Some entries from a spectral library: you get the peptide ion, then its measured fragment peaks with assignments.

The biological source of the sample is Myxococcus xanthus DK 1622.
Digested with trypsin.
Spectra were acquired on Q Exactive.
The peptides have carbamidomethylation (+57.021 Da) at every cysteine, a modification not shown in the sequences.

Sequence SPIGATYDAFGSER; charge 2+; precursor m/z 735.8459
1173.516/1.00 = y11
185.092/0.66 = b2
157.097/0.53 = a2
1045.463/0.44 = y9
175.119/0.41 = y1
666.321/0.32 = y6
944.409/0.29 = y8
183.149/0.24 = internal-PI-CO
1286.604/0.22 = y12
355.200/0.21 = b4
129.102/0.21
1116.492/0.21 = y10
110.072/0.18
812.417/0.18
781.343/0.17 = y7
280.165/0.16 = b3-H2O
298.176/0.15 = b3
136.075/0.14 = imm Y
426.232/0.12 = b5
211.143/0.12 = internal-PI
718.328/0.11
371.795/0.11
268.163/0.11 = internal-PIG
120.081/0.10 = imm F
312.165/0.09
1046.449/0.09
448.212/0.09 = y4
171.113/0.05 = internal-IG
398.237/0.05 = a5
801.448/0.05
692.327/0.05 = y13++
130.086/0.05
216.098/0.04
408.223/0.04 = b5-H2O
155.081/0.04 = internal-AT-H2O
197.128/0.04
158.092/0.04 = y1-NH3
303.177/0.04
147.112/0.04
183.112/0.04
595.281/0.04 = y5
339.202/0.04 = internal-PIGA
906.480/0.04
667.315/0.04
215.138/0.04
728.374/0.03
345.152/0.03
226.118/0.03
246.155/0.03
199.180/0.03
200.137/0.03
185.127/0.03
227.646/0.03
787.407/0.03
173.128/0.03
112.087/0.03 = imm R-NH3
693.347/0.03
143.117/0.03 = internal-IG-CO
173.092/0.03 = internal-AT
141.101/0.03
363.160/0.03
115.087/0.03
102.055/0.03 = imm E
169.133/0.03
212.102/0.03
157.087/0.03
Chance of being right: 0.99